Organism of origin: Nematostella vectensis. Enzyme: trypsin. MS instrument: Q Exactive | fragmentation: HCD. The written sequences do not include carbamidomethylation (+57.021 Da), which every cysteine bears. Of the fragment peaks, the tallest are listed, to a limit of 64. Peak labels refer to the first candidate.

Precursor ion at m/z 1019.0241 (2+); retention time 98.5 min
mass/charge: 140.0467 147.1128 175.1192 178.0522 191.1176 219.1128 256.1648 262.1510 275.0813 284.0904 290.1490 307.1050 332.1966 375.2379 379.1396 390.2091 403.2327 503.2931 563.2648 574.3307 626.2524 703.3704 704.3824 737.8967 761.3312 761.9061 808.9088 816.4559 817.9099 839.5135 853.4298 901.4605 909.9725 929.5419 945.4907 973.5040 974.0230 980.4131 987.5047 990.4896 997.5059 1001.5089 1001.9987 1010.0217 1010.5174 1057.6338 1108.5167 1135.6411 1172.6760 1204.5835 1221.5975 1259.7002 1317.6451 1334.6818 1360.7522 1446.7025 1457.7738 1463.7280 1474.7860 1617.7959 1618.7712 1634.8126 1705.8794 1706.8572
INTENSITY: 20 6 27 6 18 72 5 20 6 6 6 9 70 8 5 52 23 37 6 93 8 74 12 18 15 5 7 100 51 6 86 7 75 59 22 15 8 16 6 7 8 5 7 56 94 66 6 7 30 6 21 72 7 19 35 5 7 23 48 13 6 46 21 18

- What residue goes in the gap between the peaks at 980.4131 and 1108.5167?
  The distance between the peaks is 128.1036, which fits the residue mass of lysine (K), 128.0950.

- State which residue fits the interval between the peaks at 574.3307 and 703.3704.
  Gap: 129.0397 | Match: glutamate (E) | Residue mass: 129.0426

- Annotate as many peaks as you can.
  175.1192 y1 +R | 262.1510 y2 +S | 390.2091 y3 +Q | 503.2931 y4 +I | 574.3307 y5 +A | 703.3704 y6 +E | 816.4559 y7 +I | 929.5419 y8 +I | 1057.6338 y9 +K | 1259.7002 y11 +SD | 1360.7522 y12 +T | 1474.7860 y13 +N | 737.8967 y13^2 | 1634.8126 y14 +C | 817.9099 y14^2 | 853.4298 y15^2 +A | 909.9725 y16^2 +L | 945.4907 y17^2 +A | 219.1128 b2 +FA | 332.1966 b3 +L | 403.2327 b4 +A | 563.2648 b5 +C | 980.4131 b9 | 1108.5167 b10 +K | 1221.5975 b11 +I | 1334.6818 b12 +I | 1463.7280 b13 +E | 1617.7959 y14-NH3 | 808.9088 y14-H2O^2 | 901.4605 y16-NH3^2 | 761.3312 b7-NH3 | 1317.6451 b12-NH3 | 1446.7025 b13-NH3 | 191.1176 a2 | 375.2379 a4 | 1010.0217 prec-H2O^2 | 1010.5174 prec-NH3^2 | 256.1648 ALA internal | 275.0813 CN internal

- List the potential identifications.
  FALACNTSDKIIEAIQSR (prob. 99%)

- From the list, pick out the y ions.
  y1, y2, y3, y4, y5, y6, y7, y8, y9, y11, y12, y13, y14, y15, y16 and y17.

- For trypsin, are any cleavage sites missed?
  The number of missed sites is 1: after K10.

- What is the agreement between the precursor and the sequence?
  Using the theoretical m/z of 1019.0253, one obtains an error of -1.2 ppm.

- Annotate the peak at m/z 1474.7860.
  m/z 1474.7860 represents y13, namely the last 13 residues (NTSDKIIEAIQSR), charge 1+.